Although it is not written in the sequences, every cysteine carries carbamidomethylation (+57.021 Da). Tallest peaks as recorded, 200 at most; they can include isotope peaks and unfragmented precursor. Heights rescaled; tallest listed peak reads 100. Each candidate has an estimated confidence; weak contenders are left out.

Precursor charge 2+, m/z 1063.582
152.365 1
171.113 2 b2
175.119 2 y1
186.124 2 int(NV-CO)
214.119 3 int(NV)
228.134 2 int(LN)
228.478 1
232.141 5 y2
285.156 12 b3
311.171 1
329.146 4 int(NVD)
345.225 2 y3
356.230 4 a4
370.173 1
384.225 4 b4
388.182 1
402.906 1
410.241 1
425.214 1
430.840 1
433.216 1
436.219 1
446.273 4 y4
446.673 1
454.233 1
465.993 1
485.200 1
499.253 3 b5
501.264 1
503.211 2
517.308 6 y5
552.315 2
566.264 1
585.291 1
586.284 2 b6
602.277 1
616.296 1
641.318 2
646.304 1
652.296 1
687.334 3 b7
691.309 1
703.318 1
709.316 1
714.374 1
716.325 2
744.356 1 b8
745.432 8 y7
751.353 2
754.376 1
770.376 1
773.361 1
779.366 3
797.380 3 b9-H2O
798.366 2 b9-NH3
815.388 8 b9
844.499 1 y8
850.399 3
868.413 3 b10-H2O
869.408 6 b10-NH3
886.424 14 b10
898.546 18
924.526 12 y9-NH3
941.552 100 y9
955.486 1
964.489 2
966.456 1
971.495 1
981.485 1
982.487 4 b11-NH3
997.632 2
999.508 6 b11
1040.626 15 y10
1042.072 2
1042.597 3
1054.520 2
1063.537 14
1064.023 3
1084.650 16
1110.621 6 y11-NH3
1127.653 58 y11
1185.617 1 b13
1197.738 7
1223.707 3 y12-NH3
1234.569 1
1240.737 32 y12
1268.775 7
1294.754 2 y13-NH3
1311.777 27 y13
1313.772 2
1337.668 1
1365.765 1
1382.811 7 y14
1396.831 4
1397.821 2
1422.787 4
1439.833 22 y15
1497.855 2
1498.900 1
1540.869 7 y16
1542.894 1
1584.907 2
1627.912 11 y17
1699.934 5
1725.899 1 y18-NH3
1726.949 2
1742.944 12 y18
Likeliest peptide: GLNVDSTGAAISVPVGK(+43.01)ATLGR
Reliability: strong
Alternative assignments: none found
Elemental formula: C90H156N28O31 | Calculated monoisotopic mass: 2125.1491 Da | From protein: ATP synthase subunit beta (atpD, Q9HT20) | Neutral mass: 2125.149 Da | Stretches of unproven order: G1-L2, G16-K17

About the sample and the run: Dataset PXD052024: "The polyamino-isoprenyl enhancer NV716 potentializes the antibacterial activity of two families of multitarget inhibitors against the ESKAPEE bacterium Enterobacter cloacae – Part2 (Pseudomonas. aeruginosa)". The sample was prepared from Pseudomonas aeruginosa BWHPSA046. Cleaved with trypsin. Analysis was carried out on Q Exactive Plus. Fragment peaks have been charge-reduced to 1+ wherever their charge could be determined.